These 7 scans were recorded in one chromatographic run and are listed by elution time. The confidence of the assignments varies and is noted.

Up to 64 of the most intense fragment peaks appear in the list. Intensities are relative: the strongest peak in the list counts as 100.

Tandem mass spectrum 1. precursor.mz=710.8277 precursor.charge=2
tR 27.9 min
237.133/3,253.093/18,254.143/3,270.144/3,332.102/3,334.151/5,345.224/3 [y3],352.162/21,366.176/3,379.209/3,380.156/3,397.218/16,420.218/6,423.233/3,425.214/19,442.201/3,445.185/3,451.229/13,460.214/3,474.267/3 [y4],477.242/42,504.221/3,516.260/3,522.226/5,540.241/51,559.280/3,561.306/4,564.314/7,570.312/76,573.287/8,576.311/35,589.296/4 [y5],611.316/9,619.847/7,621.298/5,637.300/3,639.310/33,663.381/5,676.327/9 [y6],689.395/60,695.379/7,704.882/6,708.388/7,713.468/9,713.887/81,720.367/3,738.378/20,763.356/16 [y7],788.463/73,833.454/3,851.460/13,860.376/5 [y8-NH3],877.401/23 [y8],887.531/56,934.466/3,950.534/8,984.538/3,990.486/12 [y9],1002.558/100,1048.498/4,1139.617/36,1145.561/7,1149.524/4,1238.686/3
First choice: VGGGC[+57.0215]LNSSDELGR
Estimated probability: 0.90
Bond coverage: 7 of 13; Peptide ends: one end was not made by the enzyme

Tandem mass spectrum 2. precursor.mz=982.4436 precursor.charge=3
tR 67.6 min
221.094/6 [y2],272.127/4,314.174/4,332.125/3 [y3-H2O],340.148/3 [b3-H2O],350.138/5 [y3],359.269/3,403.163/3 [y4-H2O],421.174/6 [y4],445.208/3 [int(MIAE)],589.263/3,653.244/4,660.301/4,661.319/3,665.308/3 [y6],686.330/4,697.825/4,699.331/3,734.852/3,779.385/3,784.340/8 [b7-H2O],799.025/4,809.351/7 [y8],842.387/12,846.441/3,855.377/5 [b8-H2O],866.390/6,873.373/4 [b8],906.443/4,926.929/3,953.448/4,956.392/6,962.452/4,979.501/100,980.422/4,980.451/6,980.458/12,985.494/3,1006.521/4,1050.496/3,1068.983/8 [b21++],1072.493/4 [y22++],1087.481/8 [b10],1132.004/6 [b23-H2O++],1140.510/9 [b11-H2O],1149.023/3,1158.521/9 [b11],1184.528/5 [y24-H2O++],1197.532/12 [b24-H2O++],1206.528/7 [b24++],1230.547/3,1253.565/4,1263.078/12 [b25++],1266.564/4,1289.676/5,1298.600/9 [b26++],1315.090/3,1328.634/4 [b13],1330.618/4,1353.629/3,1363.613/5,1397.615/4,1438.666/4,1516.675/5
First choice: EVEDSELADVAAVSAGNNHEVGSMIAEAM
Estimated probability: 0.90
Bond coverage: 11 of 28; Peptide ends: one end was not made by the enzyme

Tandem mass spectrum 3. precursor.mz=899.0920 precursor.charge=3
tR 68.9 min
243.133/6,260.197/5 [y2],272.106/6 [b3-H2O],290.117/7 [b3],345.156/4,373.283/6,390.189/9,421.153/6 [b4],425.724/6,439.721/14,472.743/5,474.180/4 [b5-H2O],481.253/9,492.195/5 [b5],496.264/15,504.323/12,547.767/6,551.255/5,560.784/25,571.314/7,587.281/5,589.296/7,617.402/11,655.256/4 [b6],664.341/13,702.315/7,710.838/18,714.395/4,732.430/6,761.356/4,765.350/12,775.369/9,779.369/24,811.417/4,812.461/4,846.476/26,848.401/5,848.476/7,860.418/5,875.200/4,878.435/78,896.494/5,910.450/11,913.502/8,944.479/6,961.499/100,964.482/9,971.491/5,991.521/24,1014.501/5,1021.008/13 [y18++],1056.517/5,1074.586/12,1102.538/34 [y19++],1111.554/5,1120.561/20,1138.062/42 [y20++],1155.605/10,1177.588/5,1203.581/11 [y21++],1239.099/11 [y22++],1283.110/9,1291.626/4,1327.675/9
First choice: MSAMAYNYVLEALSEN[+0.9840]GKFDEALK
Estimated probability: 0.60
Next best: MSAMAYN[+0.9840]YVLEALSENGKFDEALK (confidence 0.15)
The site of the modification is ambiguous.

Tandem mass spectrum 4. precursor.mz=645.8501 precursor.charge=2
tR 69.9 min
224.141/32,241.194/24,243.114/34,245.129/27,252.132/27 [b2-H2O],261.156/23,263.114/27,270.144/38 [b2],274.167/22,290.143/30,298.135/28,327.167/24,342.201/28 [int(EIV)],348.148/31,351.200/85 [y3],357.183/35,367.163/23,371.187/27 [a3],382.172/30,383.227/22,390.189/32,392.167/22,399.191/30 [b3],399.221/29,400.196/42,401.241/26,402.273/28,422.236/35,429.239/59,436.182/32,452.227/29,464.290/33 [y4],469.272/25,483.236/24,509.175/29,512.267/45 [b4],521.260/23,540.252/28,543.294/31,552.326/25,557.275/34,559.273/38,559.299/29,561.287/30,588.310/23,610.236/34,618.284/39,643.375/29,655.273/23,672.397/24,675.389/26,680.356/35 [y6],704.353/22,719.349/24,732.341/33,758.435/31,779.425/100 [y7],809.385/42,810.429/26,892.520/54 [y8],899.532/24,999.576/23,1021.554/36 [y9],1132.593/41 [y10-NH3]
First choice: [+42.0106]-VQEIVSEIFGK
Estimated probability: 0.90
Bond coverage: 6 of 10

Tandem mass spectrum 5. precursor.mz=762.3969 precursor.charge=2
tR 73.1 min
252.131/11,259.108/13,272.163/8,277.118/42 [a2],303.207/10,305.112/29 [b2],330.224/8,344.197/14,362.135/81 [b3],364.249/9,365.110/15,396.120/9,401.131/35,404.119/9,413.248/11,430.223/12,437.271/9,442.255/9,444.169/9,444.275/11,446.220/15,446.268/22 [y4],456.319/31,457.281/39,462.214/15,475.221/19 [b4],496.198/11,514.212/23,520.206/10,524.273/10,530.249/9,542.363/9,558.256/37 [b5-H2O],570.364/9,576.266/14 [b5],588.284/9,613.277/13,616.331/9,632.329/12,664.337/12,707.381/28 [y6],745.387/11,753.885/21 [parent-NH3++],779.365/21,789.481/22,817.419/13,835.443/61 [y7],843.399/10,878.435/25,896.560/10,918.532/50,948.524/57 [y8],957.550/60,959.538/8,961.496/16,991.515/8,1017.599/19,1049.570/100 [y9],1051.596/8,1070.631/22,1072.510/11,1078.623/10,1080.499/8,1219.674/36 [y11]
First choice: [+26.0157]-DYGLTLQNFASIR
Estimated probability: 0.85
Bond coverage: 7 of 12; Protein match: L-galactono-1,4-lactone dehydrogenase, mitochondrial (GLDH, Q9SU56)

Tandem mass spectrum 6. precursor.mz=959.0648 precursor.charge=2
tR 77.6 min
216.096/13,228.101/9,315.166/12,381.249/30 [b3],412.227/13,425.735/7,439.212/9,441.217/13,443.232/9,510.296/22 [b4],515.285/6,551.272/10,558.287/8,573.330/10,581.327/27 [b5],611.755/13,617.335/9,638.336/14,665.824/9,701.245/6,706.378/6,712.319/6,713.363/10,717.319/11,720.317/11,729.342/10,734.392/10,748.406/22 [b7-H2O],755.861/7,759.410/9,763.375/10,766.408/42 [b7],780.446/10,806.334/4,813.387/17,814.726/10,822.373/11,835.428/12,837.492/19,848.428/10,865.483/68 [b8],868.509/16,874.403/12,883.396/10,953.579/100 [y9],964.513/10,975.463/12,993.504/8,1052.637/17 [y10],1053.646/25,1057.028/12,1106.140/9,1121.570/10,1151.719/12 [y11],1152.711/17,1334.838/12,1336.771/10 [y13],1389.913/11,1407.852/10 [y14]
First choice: [+26.0157]-ILQEAGQVVPPTLSALVR
Estimated probability: 0.40

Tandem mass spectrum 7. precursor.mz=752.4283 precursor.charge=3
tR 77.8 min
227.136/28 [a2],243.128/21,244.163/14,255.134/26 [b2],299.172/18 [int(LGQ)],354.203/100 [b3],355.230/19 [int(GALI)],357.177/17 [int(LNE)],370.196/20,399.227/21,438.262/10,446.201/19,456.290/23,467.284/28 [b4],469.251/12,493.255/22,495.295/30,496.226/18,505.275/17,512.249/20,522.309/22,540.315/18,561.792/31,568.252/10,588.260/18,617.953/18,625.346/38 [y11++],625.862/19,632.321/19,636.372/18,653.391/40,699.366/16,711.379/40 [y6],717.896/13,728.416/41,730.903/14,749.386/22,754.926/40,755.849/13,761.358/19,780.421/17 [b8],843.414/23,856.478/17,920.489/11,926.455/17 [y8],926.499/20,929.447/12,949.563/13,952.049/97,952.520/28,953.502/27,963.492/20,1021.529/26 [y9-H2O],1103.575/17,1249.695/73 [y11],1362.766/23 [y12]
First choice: [+26.0157]-DLVLGQGALIPLLSQLNEHAK
Estimated probability: 0.40

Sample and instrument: The sample analysed here came from Arabidopsis thaliana. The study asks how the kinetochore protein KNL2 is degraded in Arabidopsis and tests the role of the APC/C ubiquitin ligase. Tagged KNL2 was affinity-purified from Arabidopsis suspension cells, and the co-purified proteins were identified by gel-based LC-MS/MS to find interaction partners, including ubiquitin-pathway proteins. Sample conditions: extract: IgG bead affinity purification, in-gel tryptic digest. The protease used was trypsin. Instrument for these spectra: maXis.